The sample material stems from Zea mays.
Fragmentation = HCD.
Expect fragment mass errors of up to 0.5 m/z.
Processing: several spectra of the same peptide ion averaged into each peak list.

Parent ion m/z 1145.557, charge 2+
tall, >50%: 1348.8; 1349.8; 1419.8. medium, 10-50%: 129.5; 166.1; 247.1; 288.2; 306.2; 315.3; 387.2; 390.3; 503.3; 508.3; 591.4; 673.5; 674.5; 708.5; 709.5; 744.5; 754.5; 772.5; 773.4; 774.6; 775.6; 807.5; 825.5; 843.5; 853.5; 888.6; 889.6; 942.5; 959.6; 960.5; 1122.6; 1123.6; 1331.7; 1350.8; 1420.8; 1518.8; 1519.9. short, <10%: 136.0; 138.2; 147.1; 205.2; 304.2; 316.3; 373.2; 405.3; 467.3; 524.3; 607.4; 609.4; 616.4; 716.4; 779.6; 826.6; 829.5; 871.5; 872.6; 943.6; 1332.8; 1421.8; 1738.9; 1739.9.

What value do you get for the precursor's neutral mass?
Mass (neutral) 2289.099 Da, computed as (m/z − 1.00728) × 2.

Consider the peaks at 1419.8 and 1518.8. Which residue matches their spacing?
Between the peaks lies a gap of 99.0, matching valine (V), for which the residue mass is 99.1.

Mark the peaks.
147.1 y1+ +K, 390.3 y3+ +NE, 503.3 y4+ +L, 616.4 y5+ +L, 673.5 y6+ +G, 774.6 y7+ +T, 888.6 y8+ +N, 959.6 y9+ +A, 1122.6 y10+ +Y, 1348.8 y12+ +PE, 1419.8 y13+ +A, 1518.8 y14+ +V, 1738.9 y16+ +GY, 247.1 b2+ +VM(ox), 304.2 b3+ +G, 405.3 b4+ +T, 609.4 b6+ +FG, 772.5 b7+ +Y, 871.5 b8+ +V, 942.5 b9+ +A, 373.2 y3-NH3+, 387.2 b4-H2O+, 591.4 b6-H2O+, 754.5 b7-H2O+, 853.5 b8-H2O+, 524.3 a5+, 744.5 a7+, 843.5 a8+, 1331.7 b12+ or y12-NH3+, 136.0 imm Y, 674.5 y6+ isotope, 775.6 y7+ isotope, 960.5 y9+ isotope, 1123.6 y10+ isotope, 1349.8 y12+ isotope, 1420.8 y13+ isotope, 1519.9 y14+ isotope, 1739.9 y16+ isotope

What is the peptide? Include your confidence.
  VM(ox)GTFGYVAPEYANTGLLNEK, 99%

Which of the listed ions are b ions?
b2, b3, b4, b6, b7, b8 and b9.

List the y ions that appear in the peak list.
y1, y3, y4, y5, y6, y7, y8, y9, y10, y12, y13, y14 and y16.

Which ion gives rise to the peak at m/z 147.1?
It is y1+ at m/z 147.1: the last residue (K), charge 1+.